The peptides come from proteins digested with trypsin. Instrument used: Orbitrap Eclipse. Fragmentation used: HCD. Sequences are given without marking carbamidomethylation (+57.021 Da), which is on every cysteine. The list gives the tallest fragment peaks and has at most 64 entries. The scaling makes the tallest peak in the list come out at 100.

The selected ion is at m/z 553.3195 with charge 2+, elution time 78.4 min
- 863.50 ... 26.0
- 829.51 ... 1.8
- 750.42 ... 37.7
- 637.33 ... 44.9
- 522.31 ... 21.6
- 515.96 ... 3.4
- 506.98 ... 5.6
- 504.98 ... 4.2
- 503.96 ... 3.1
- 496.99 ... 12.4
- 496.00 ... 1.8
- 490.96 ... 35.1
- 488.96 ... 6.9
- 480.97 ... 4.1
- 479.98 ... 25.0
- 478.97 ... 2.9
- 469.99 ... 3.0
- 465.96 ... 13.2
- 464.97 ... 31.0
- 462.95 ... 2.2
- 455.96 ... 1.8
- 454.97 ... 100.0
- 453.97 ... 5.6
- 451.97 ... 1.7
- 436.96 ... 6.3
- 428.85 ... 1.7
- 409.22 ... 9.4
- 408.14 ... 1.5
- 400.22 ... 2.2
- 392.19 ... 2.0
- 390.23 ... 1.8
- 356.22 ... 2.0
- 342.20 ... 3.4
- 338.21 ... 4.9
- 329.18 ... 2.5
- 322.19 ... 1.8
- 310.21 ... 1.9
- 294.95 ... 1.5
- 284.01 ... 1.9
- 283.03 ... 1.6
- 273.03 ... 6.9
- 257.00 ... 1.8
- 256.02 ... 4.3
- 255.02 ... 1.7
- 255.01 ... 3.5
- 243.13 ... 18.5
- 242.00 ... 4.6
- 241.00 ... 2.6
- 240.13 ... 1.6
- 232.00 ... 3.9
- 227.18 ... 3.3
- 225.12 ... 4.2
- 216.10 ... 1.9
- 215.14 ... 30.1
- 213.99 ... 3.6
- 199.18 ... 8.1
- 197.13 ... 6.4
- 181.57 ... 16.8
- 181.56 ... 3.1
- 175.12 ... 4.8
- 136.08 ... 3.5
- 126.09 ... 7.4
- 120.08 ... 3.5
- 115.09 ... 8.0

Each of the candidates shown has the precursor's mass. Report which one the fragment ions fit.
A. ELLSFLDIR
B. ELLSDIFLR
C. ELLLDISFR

Candidate C, ELLLDISFR. In terms of matched b and y ions, the counts are 5 for A, 5 for B and 9 for C.

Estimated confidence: very strong
Peak annotations:
175.12 y1
322.19 y2
409.22 y3
522.31 y4
637.33 y5
750.42 y6
863.50 y7
243.13 b2
356.22 b3
392.19 y3-NH3
225.12 b2-H2O
338.21 b3-H2O
215.14 a2
342.20 int. LLD
120.08 F immonium